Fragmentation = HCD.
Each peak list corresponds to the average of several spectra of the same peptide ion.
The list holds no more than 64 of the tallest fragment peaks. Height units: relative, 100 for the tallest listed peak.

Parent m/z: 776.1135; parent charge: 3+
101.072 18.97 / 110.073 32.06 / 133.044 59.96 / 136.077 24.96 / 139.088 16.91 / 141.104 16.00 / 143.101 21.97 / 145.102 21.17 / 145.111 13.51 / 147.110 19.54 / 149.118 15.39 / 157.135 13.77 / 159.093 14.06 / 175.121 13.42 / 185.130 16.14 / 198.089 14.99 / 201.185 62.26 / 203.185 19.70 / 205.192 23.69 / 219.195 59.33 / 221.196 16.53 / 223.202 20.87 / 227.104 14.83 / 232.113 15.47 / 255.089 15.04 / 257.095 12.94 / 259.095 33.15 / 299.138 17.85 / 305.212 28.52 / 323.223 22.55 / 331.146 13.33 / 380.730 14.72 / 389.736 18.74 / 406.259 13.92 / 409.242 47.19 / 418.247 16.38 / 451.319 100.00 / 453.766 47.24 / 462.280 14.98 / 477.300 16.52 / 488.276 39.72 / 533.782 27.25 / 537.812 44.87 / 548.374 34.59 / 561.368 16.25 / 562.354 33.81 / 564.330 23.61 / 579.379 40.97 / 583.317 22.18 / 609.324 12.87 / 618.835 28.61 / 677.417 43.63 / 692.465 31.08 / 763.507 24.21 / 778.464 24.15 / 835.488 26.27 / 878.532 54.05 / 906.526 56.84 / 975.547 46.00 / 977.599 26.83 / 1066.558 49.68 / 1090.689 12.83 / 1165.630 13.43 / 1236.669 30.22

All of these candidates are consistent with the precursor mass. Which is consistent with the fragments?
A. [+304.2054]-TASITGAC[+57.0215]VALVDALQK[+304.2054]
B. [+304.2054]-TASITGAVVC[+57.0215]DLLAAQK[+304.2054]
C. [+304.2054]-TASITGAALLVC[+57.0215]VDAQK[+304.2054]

[+304.2054]-TASITGAC[+57.0215]VALVDALQK[+304.2054] (A). Count the b and y ions that match: 17 for A, 9 for B and 11 for C.

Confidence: 0.99
Assignments: imm Q at 101.072, imm C(cam) at 133.044, intact tag at 305.212, int. AC[+57.0215]V at 331.146, b1 at 406.259, y1 at 451.319, b2 at 477.300, y2-H2O at 561.368, y2-NH3 at 562.354, b3 at 564.330, y2 at 579.379, b4 at 677.417, y3 at 692.465, y4 at 763.507, b5 at 778.464, b6 at 835.488, y5 at 878.532, b7 at 906.526, y6 at 977.599, b8 at 1066.558, y7 at 1090.689, b9 at 1165.630, b10 at 1236.669